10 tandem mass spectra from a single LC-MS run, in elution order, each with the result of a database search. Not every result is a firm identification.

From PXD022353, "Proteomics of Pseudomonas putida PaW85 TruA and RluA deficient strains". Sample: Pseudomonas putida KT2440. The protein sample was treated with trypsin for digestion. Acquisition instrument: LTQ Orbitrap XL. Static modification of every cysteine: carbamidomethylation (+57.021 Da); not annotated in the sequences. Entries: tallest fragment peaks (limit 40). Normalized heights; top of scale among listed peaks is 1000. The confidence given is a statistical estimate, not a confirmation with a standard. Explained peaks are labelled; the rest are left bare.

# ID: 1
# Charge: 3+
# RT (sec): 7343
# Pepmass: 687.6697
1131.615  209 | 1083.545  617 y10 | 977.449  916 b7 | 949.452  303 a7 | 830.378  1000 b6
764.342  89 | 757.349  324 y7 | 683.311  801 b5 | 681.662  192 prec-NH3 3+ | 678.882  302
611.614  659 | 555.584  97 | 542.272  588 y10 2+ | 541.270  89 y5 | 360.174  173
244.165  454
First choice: RYSFEFFPTKTDAGHEK via the M+1 peak
Estimated probability: 90%
Calculated monoisotopic mass: 2058.9799 Da
Bond coverage: 5 of 16

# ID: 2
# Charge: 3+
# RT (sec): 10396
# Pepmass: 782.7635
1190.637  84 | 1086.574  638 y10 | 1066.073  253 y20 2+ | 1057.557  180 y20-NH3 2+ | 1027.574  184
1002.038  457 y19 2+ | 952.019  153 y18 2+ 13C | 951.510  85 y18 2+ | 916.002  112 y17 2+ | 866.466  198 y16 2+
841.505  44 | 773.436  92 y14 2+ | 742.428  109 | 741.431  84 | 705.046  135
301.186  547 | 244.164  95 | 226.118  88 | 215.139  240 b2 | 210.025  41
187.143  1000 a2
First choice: TLQTAVDAFLAKPNDETLKAAK via the M+1 peak
Estimated probability: 90%
Calculated monoisotopic mass: 2344.2638 Da
Bond coverage: 7 of 21

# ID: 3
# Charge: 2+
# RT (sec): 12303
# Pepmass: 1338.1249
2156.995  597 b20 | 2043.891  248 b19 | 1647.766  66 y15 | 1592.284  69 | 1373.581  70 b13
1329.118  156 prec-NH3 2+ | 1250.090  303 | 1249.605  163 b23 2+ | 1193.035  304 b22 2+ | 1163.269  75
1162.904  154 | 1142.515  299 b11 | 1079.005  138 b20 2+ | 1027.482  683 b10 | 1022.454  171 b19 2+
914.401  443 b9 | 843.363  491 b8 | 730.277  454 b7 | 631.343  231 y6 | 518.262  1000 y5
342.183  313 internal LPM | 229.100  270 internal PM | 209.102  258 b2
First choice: HADAGYDIAIDCAKEQGLDLPMITG via the M+1 peak
Estimated probability: 90%
Calculated monoisotopic mass: 2673.2415 Da
Bond coverage: 11 of 24

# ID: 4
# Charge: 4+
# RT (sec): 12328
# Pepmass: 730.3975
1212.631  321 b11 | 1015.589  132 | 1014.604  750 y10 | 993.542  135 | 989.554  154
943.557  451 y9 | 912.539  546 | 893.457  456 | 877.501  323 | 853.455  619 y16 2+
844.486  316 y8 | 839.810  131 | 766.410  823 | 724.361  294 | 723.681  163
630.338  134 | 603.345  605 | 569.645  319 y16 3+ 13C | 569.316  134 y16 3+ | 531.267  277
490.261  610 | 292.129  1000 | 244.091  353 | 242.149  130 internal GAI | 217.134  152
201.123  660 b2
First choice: ISLGIKQLEDDPFSNFVAVNDKGAIVK via the M+1 peak
Estimated probability: 60%

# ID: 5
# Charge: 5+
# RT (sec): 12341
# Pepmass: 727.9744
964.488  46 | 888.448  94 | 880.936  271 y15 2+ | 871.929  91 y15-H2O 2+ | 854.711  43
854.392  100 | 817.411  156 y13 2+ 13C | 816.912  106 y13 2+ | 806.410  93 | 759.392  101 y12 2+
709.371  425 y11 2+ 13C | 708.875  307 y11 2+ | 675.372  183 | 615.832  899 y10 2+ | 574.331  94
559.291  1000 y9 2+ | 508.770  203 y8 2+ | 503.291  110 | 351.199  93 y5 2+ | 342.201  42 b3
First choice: VLELTDGKKCPVVYDGVGADTWLTSLDCLRPR via the M+2 peak
Estimated probability: 90%
Calculated monoisotopic mass: 3632.8331 Da
Bond coverage: 9 of 31

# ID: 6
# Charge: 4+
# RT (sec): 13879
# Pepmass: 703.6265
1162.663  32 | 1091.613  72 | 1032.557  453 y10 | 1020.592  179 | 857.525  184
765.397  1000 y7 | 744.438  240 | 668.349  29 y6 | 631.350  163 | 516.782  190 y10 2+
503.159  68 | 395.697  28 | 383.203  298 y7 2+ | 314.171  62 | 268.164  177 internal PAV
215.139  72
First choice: ALSDDEIKAVSTYLASLPAVPAGDLHR via the M+2 peak
Estimated probability: 60%

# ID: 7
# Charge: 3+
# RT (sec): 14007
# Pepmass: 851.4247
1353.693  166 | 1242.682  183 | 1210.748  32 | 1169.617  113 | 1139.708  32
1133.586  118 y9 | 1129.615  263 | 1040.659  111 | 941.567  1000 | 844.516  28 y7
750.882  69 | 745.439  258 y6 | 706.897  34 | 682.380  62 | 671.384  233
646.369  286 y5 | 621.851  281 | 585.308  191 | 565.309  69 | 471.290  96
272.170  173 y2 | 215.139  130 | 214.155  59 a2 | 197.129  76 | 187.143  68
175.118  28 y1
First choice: QLDDIAADVVSYQCEVVFQVPR via the M+1 peak
Estimated probability: 90%
Calculated monoisotopic mass: 2550.2424 Da
Bond coverage: 6 of 21

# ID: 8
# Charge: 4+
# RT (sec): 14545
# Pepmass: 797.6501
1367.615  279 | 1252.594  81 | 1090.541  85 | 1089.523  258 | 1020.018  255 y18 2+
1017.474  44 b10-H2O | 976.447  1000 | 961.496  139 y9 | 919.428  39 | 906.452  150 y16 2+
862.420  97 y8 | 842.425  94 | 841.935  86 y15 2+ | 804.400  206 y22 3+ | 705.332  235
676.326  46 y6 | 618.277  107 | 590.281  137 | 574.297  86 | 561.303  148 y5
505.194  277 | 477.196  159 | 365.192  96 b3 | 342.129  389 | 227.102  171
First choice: VHQPVNTDGSINLEGWLEHVVSVDSALDR via the M+1 peak
Estimated probability: 55%
Competing matches: VHQPVNTDGSINLEAWLDHVVSVDSALDR via the M+1 peak, probability 35%

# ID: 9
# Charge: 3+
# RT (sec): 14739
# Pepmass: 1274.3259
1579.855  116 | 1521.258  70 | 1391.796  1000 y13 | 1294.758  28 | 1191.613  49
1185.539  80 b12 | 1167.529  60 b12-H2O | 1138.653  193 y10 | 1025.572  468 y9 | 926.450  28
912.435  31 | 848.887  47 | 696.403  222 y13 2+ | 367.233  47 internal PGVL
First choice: IFSGSATTFGSEPNTQASLVDLGM[Oxidation]PGVLPVLNEQAVR via the M+2 peak
Estimated probability: 40%
Competing matches: IFSGSATTFGSEPNTQASLVDLGM[Oxidation]PGVLPVLNQEAVR via the M+2 peak, probability 10%

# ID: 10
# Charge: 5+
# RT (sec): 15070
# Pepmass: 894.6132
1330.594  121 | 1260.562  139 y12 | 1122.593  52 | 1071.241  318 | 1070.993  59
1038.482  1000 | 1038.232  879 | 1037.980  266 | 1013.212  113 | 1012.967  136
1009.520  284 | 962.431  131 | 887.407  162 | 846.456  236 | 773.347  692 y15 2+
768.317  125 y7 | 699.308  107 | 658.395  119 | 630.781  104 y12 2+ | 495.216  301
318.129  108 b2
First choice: WMTGDWGGTRTELLDKGYDFTLDYVGEVAGNLHGGYNDDK via the M+3 peak
Estimated probability: 60%